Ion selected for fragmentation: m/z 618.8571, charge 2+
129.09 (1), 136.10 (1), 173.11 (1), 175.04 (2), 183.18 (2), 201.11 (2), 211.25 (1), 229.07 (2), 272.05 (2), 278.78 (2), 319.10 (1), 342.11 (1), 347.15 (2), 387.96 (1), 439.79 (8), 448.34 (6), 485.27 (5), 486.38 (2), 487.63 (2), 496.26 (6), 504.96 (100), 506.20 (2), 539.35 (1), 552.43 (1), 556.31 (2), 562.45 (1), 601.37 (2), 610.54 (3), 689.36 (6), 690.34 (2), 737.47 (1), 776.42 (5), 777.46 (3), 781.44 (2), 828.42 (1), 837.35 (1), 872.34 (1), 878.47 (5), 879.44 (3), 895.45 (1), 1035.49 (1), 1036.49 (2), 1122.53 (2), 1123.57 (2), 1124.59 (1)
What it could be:
  LDLPIERQPR (prob. 99%)
Modified residues: none | Precursor error: +0.8 ppm | Measured neutral mass: 1235.700 Da
Fragment annotation: 504.96 = y8++ | 448.34 = y7++ | 878.47 = y7-NH3 | 879.44 = y7-NH3 M+1 | 556.31 = y4 | 175.04 = y1 | 201.11 = a2 | 229.07 = b2

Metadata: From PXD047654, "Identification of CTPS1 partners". Sample: Homo sapiens. Sample details: strain: HEK293T; material: cells; extract: GFP-Trap immunoprecipitate, on-bead tryptic digest. Enzyme: trypsin. Setup: Orbitrap Fusion, HCD. Fragment masses are of low resolution, good to about 0.5 m/z.